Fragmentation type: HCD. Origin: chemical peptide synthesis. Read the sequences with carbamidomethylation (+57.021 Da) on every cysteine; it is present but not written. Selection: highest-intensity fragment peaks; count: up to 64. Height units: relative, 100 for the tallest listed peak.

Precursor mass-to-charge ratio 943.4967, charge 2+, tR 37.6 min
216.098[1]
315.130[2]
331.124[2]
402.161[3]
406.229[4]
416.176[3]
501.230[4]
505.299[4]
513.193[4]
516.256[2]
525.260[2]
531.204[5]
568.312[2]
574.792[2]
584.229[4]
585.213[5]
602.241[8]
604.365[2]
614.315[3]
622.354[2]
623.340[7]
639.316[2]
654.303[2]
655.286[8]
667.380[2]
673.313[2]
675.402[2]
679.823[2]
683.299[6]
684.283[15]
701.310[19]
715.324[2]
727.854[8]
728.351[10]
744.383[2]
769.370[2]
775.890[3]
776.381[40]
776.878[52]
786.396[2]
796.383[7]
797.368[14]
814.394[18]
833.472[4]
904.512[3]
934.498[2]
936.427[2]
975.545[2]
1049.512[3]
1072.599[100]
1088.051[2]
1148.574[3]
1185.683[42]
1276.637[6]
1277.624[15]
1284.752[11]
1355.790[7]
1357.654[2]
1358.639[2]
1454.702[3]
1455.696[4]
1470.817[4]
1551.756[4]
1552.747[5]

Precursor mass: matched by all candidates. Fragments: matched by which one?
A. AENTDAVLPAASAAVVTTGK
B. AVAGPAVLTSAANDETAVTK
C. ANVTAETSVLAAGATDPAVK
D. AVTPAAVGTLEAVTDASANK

A
How many b and y ions does each candidate match? 18 for A, 0 for B, 0 for C and 2 for D.

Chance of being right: 99%
Fragment assignments:
y12 1072.599
y13 1185.683
b7 701.310
b8 814.394
b7-NH3 684.283
b8-NH3 797.368
y14 1284.752
b6 602.241
b8-H2O 796.383
y15 1355.790
b7-H2O 683.299
b5 531.204
b6-NH3 585.213
y4 406.229
y5 505.299
y9 833.472
b6-H2O 584.229
y16 1470.817
b5-H2O 513.193
y10 904.512
int. NTDA 402.161
b4 416.176
a8 786.396
a7 673.313
y11 975.545
parent-H2O^2+ 934.498
b3 315.130
y7 675.402
int. NTD 331.124
y6 604.365
int. NT 216.098